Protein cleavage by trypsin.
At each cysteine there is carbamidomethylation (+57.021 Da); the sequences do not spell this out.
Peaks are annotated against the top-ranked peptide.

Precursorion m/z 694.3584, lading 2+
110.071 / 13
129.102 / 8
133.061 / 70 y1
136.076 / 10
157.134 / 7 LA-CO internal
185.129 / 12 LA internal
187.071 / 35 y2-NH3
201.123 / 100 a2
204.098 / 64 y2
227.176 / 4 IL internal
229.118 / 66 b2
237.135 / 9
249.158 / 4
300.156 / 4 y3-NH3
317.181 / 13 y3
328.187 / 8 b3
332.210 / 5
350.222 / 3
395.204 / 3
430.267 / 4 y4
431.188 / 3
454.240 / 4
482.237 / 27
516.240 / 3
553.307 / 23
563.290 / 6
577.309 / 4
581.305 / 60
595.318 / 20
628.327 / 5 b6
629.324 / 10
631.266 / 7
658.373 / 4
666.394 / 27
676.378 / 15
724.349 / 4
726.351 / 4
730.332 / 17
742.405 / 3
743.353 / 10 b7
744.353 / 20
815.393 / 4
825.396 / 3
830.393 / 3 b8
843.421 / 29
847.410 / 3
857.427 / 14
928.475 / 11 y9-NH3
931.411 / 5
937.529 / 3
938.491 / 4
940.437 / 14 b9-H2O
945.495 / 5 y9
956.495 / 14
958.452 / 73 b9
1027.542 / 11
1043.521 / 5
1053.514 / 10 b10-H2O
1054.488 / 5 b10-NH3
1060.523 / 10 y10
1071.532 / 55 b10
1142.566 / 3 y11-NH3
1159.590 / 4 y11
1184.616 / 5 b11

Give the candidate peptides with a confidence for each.
DIVDGKDSQILAN [99%]

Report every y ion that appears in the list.
y1, y2, y3, y4, y9, y10 and y11.